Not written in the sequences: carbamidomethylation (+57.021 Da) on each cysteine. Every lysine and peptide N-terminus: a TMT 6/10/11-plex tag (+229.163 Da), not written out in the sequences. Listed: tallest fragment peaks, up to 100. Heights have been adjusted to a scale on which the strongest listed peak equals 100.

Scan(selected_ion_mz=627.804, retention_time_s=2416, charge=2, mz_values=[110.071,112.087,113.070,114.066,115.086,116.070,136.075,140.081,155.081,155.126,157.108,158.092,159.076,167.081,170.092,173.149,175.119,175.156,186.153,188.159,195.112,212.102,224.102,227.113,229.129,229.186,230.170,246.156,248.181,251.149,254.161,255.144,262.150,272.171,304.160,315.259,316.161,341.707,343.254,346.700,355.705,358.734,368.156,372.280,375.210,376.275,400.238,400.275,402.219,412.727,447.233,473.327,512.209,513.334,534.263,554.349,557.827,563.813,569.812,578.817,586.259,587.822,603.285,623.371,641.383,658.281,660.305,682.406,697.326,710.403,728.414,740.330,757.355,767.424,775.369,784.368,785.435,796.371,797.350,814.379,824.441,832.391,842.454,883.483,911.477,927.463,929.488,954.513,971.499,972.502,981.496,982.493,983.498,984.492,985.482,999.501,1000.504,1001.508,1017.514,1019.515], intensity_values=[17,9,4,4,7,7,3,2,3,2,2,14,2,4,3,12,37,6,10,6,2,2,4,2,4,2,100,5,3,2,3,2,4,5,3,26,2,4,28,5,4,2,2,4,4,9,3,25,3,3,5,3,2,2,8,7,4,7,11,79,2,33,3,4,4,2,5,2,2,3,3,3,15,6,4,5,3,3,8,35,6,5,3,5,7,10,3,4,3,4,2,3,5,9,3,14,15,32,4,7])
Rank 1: LGPGS(ph)SGGSAR
Certainty: moderate, 80%
Other candidates: LGPGSS(ph)GGSAR (very low, 20%)
From protein: Transmembrane protein 11, mitochondrial (TMEM11, P17152) | Species: Homo sapiens
Peak labels (top candidate): 230.170 (tag ion), 578.817 (precursor-H3PO4++), 175.119 (y_1), 814.379 (y_10-H3PO4), 343.254 (b_1), 315.259 (a_1), 400.275 (b_2), 757.355 (y_9-H3PO4), 158.092 (y_1-NH3), 112.087 (immonium R-NH3), 534.263 (y_6), 911.477 (b_9-H3PO4), 554.349 (b_4), 824.441 (b_8-H3PO4), 767.424 (b_7-H3PO4), 660.305 (y_8-H3PO4), 246.156 (y_2), 447.233 (y_5), 229.129 (y_2-NH3), 623.371 (b_5-H3PO4), 372.280 (a_2), 603.285 (y_7-H3PO4), 710.403 (b_6-H3PO4), 157.108 (y_1-H2O), 316.161 (y_3-NH3), 212.102 (int. GPG)

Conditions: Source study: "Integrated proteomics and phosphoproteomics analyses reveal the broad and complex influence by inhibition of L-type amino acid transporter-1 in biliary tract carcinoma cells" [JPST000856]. The sample was prepared from Homo sapiens. Conditions of this sample: strain: KKU-055; material: biliary tract cancer cells; extract: IMAC phosphopeptide enrichment. The digesting enzyme was trypsin. The experiment used Q Exactive as its mass spectrometer.